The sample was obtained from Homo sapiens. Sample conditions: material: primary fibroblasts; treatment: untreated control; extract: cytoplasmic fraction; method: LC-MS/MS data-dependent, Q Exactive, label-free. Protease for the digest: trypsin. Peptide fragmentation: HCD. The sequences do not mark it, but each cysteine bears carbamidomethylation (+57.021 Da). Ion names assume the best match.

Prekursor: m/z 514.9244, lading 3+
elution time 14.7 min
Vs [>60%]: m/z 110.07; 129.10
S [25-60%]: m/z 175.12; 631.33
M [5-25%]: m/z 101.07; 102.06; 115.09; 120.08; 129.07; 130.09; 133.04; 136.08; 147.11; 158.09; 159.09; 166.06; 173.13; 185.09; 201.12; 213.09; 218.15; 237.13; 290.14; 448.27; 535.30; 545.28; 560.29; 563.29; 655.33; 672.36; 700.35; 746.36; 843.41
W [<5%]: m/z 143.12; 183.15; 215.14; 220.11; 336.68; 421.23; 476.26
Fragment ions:
175.12: y1+ +R
560.29: y5+
631.33: y6+ +A
746.36: y7+ +D
843.41: y8+ +P
476.26: b4+
563.29: b5+ +S
700.35: b6+ +H
158.09: y1-NH3+
545.28: b5-H2O+
448.27: a4+
535.30: a5+
672.36: a6+
101.07: int AG-CO
129.07: int AG
185.09: int PD-CO
213.09: int PD
110.07: immonium H
136.08: immonium Y
159.09: immonium W
Peptide: RYGVSHPDAGAAWR
Certainty: very high
Modified residues: none
Share of listed intensity explained: 58%
Bonds covered: 7 of 13
Species: Homo sapiens
Precursor neutral mass: 1541.751 Da
Stretches of unproven order: R1-V4, G10-W13